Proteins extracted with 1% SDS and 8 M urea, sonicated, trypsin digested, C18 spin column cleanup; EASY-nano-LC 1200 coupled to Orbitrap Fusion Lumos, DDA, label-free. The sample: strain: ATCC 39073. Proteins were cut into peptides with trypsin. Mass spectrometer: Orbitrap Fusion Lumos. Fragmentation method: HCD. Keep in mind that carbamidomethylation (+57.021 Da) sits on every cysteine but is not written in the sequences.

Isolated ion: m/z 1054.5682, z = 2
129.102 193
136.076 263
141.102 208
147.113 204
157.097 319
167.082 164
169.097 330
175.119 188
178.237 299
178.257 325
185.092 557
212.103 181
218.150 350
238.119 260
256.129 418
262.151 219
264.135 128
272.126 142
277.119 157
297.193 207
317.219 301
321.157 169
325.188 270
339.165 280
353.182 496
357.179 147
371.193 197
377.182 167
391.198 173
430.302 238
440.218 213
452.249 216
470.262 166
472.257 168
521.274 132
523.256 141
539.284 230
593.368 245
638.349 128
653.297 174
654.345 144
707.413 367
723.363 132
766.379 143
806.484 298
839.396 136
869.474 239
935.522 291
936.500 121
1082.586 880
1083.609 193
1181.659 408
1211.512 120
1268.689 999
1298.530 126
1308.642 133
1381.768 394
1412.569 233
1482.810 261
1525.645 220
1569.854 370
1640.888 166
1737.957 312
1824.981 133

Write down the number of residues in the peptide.
20 amino acid residues.

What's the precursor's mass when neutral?
Neutral mass = 2 × (m/z − 1.00728) = 2107.122 Da.

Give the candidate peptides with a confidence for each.
VSPSPASTLSVFEVNYLVAK
Estimated confidence: almost certain, 99%
Alternative assignments: nothing close

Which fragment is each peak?
y1-H2O (129.102); immonium Y (136.076); y1 (147.113); internal-SP-CO (157.097); internal-SP-H2O (167.082); b2-H2O (169.097); internal-SP (185.092); y2 (218.150); internal-SPA-H2O (238.119); internal-SPA (256.129); internal-SPS (272.126); internal-FE (277.119); y3 (317.219); b4-H2O (353.182); internal-PAST (357.179); b4 (371.193); internal-VNY (377.182); internal-NYL (391.198); y4 (430.302); internal-PSPAS (440.218); internal-PASTL (470.262); b6-H2O (521.274); b6 (539.284); y5 (593.368); y6 (707.413); y7 (806.484); y16++ (869.474); y8 (935.522); y9 (1082.586); y10 (1181.659); y11 (1268.689); y12 (1381.768); y13 (1482.810); y14 (1569.854); y15 (1640.888); y16 (1737.957); y17 (1824.981)

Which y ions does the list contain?
y1, y2, y3, y4, y5, y6, y7, y8, y9, y10, y11, y12, y13, y14, y15, y16 and y17.